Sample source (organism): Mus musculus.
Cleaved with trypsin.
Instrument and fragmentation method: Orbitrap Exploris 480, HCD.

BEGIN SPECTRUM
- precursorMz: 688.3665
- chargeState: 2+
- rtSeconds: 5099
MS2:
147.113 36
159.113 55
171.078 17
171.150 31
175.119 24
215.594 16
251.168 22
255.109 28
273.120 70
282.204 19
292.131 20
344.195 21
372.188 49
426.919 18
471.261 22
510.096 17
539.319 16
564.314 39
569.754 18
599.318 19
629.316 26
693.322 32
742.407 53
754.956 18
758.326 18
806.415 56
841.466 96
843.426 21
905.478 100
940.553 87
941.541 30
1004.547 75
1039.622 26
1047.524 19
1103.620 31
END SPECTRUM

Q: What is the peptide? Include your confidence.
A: {"GSQVVVIEM(+15.99)ELR": 0.99}

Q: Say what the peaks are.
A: y1 (175.119), b3-18 (255.109), b3 (273.120), a4 (344.195), b4 (372.188), b5 (471.261), y5 (693.322), y6-64 (742.407), y6 (806.415), y7 (905.478), y8-64 (940.553), y8 (1004.547), y9-64 (1039.622), y9 (1103.620)

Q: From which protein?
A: Myelin protein P0 (Mpz, A0A5F8MPM4), residues 267 to 278.

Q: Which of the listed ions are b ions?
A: b3, b4 and b5.

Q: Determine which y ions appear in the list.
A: y1, y5, y6, y7, y8 and y9.